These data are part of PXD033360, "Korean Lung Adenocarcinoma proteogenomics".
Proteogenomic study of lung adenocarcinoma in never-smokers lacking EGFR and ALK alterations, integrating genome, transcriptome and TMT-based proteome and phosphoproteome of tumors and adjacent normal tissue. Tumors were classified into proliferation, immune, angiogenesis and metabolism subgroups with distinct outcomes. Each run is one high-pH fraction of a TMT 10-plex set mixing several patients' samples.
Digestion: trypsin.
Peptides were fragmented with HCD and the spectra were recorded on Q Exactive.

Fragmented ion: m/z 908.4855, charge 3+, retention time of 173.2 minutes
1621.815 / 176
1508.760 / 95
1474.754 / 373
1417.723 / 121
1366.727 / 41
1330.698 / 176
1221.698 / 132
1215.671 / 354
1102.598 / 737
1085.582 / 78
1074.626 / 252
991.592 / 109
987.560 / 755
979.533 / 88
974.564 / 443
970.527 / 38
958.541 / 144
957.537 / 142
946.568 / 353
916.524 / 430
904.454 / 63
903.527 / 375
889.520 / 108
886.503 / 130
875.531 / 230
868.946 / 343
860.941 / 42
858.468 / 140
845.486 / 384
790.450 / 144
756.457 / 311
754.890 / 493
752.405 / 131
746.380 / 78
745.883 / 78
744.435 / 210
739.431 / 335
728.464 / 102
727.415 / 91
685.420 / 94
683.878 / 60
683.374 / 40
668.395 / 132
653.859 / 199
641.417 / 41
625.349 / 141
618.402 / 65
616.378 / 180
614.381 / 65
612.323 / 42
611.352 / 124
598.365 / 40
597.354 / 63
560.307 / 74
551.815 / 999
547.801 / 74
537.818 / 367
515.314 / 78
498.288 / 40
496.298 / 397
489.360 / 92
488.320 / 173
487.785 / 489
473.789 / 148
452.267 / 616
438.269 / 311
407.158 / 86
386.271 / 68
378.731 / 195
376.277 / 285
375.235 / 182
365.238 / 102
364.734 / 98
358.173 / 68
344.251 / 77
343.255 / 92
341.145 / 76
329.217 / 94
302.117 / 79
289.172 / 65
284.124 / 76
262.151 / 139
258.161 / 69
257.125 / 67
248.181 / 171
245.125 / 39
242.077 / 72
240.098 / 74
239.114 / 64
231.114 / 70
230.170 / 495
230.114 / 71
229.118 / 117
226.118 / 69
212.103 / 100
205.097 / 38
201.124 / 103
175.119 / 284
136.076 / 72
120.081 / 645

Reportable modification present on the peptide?
Yep: a TMT 6/10/11-plex tag on the N-terminus.

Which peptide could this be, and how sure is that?
[TMT6plex]-REVAAFAQFGSDLDAATQQLLSR - 99%

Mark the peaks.
  175.12 y1
  262.15 y2
  375.24 y3
  488.32 y4
  616.38 y5
  744.44 y6
  845.49 y7
  916.52 y8
  987.56 y9
  1215.67 y11
  1330.70 y12
  1417.72 y13
  1474.75 y14
  1621.82 y15
  386.27 b1
  515.31 b2
  258.16 b2++
  614.38 b3
  685.42 b4
  756.46 b5
  378.73 b5++
  903.53 b6
  452.27 b6++
  974.56 b7
  487.79 b7++
  551.82 b8++
  625.35 b9++
  653.86 b10++
  1508.76 b12
  754.89 b12++
  868.95 b14++
  245.13 y2-NH3
  598.37 y5-H2O
  727.42 y6-NH3
  970.53 y9-NH3
  498.29 b2-NH3
  597.35 b3-NH3
  668.40 b4-NH3
  739.43 b5-NH3
  886.50 b6-NH3
  957.54 b7-NH3
  745.88 b12-H2O++
  746.38 b12-NH3++
  728.46 a5
  875.53 a6
  946.57 a7
  201.12 internal LS
  205.10 internal FG
  212.10 internal TQ-H2O
  229.12 internal EV
  230.11 internal TQ
  257.13 internal QQ
  358.17 internal TQQ
  407.16 internal FGSD
  120.08 immonium F
  230.17 tag ion
  958.54 b7-NH3 M+1

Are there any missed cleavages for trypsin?
Number missed: 1, directly after R1.

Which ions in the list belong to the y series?
y1, y2, y3, y4, y5, y6, y7, y8, y9, y11, y12, y13, y14 and y15.

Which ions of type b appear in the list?
b1, b2, b3, b4, b5, b6, b7, b8, b9, b10, b12 and b14.